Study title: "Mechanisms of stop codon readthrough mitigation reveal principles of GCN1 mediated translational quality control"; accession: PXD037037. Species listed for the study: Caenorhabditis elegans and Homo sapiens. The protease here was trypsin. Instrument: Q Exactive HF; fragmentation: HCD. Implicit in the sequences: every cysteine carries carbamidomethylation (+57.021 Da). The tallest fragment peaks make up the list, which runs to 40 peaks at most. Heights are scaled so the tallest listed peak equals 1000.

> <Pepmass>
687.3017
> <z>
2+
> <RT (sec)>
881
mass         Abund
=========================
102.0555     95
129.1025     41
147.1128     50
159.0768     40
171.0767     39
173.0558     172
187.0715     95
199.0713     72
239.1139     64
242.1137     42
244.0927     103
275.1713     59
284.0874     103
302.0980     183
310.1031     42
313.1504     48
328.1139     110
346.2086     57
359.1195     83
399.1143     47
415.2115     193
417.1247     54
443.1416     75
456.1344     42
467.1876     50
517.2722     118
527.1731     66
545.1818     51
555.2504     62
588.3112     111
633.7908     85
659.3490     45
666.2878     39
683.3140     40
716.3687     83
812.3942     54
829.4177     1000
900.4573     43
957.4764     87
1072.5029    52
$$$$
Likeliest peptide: DGEDGAP[+15.9949]GAAGNAGAK
Chance of being right: 90%
Other possibilities: nothing close
Molecular formula: C53H84N18O25
Intensity explained: 84%
Bond coverage: 12 of 15
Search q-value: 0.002
Protein match: Nematode cuticle collagen N-terminal domain-containing protein (col-20, P91249)
Residues: 258-273
Taxon: Caenorhabditis elegans
Precursor neutral mass: 1372.589 Da
Residues the ladder does not order: D1-G2, G11-N12, G14-A15
Peak assignments:
| m/z | ion |
|---|---|
| 102.0555 | immonium E |
| 129.1025 | y1-H2O |
| 147.1128 | y1 |
| 159.0768 | internal-GE-CO |
| 171.0767 | internal-P[+15.9949]G |
| 173.0558 | b2 |
| 187.0715 | internal-GE |
| 242.1137 | internal-GAP[+15.9949] |
| 244.0927 | internal-DGA |
| 275.1713 | y3 |
| 284.0874 | b3-H2O |
| 302.0980 | b3 |
| 313.1504 | internal-AP[+15.9949]GA |
| 346.2086 | y4 |
| 359.1195 | internal-GEDG |
| 399.1143 | b4-H2O |
| 415.2115 | y10^2 |
| 417.1247 | b4 |
| 456.1344 | b5-H2O |
| 517.2722 | y6 |
| 527.1731 | b6-H2O |
| 545.1818 | b6 |
| 588.3112 | y7 |
| 659.3490 | y8 |
| 716.3687 | y9 |
| 812.3942 | y10-NH3 |
| 829.4177 | y10 |
| 900.4573 | y11 |
| 957.4764 | y12 |
| 1072.5029 | y13 |